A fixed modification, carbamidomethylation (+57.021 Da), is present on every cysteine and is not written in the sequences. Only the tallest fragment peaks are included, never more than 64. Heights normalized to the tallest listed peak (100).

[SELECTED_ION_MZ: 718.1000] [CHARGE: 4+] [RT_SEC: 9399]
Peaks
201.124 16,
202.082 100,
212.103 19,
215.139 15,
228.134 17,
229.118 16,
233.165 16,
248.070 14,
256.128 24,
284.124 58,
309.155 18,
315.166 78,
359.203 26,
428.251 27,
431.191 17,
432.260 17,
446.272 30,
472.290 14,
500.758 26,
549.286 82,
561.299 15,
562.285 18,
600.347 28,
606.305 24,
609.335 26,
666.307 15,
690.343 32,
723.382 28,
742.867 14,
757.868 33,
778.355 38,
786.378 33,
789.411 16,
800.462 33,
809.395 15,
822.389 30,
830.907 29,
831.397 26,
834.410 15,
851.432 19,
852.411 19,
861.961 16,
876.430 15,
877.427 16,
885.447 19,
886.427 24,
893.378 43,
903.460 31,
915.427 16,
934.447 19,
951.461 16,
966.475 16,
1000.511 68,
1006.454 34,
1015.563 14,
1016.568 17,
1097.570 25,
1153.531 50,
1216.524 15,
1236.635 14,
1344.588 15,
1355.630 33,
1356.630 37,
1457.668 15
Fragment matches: y3+ +WVK at 432.260, y4+ +E at 561.299, y5+ +E at 690.343, y6+ +V at 789.411, y7+ +N at 903.460, y8+ +P at 1000.511, y8++ at 500.758, y9+ +P at 1097.570, y9++ at 549.286, b2+ +SN at 202.082, b3+ +I at 315.166, b4+ +L at 428.251, b9++ at 562.285, b10+ +I at 1236.635, b12++ +YD at 757.868, b13++ +E at 822.389, b14++ +Q at 886.427, y7-H2O+ at 885.447, internal-VE-CO at 201.124, internal-PN at 212.103, internal-NI at 228.134, internal-VE at 229.118, internal-PPN at 309.155, internal-PPNVEE at 666.307
Candidate peptides:
* SNILWDKEHIYDEQPPNVEEWVK at M+1 0.80
* SNILWDKEHIYDEQ[+0.9840]PPNVEEWVK 0.10
Either deamidation, or the instrument picked a heavier isotope.
Protein match: Occludin (OCLN, Q16625)
Location: 277-299
Taxon: Homo sapiens
Observed mass: 2868.371 Da (M+1 peak)

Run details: The biological material was derived from Homo sapiens. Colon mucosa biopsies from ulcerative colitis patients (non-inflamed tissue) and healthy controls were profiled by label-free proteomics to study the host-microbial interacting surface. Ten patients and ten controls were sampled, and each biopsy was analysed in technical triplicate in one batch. The sample: material: colon mucosa biopsy (sigmoid); clinical group: healthy control; method: nanoLC C18, Q Exactive Plus, positive DDA, label-free. The protease here was trypsin. Fragmented by HCD.